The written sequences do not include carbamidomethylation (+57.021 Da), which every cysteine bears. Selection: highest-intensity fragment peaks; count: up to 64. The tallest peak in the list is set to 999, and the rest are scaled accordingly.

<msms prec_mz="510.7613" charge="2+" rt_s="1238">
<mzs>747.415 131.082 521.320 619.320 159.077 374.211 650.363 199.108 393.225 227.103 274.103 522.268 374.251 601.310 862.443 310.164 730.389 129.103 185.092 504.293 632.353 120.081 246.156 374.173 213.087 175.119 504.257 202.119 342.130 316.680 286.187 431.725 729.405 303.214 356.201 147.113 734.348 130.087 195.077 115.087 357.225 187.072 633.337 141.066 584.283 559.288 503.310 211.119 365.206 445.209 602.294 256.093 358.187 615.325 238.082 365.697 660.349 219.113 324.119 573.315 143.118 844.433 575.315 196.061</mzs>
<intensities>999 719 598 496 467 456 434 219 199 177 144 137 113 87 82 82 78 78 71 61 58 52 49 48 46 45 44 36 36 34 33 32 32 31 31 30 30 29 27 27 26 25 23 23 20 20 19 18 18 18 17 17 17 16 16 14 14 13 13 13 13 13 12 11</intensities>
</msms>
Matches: {"SADPEFARK": "99%"}
PTMs: none | Explained intensity: 80% | Bonds covered: 7 of 8 | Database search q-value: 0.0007 | From protein: Carbonyl reductase [NADPH] 2 (Cbr2, P08074) | Taxon: Mus musculus | Termini: one end was not made by the enzyme
Ions assigned: {"imm(F)": 120.081, "y1-H2O": 129.103, "y1-NH3": 130.087, "a2": 131.082, "b2-H2O": 141.066, "y1": 147.113, "b2": 159.077, "internal DP-CO": 185.092, "internal AD": 187.072, "internal PE-CO": 199.108, "internal DP": 213.087, "internal FA": 219.113, "internal PE": 227.103, "b3-H2O": 256.093, "b3": 274.103, "y2-NH3": 286.187, "y2": 303.214, "y5-H2O²⁺": 316.680, "internal DPE-H2O": 324.119, "internal DPE": 342.130, "y3-NH3": 357.225, "y6-H2O²⁺": 365.206, "y6-NH3²⁺": 365.697, "internal PEF": 374.173, "y6²⁺": 374.211, "y3": 374.251, "y7²⁺": 431.725, "internal PEFA": 445.209, "y4-H2O": 503.310, "internal EFAR": 504.257, "y4-NH3": 504.293, "y4": 521.320, "internal PEFAR": 601.310, "y5-H2O": 632.353, "y5-NH3": 633.337, "y5": 650.363, "y6-H2O": 729.405, "y6-NH3": 730.389, "y6": 747.415, "y7-H2O": 844.433, "y7": 862.443}

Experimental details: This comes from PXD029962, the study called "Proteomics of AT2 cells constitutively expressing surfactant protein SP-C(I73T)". Organism(s): Mus musculus. Recorded for this sample: strain: C57BL/6J; material: isolated lung alveolar type 2 cells; genotype: Sftpc I73T knock-in with Emc3 deletion in AT2 cells (I73T/CreERT;Emc3 flox/flox). The protein sample was treated with trypsin for digestion. Run on Q Exactive HF, fragmented with HCD.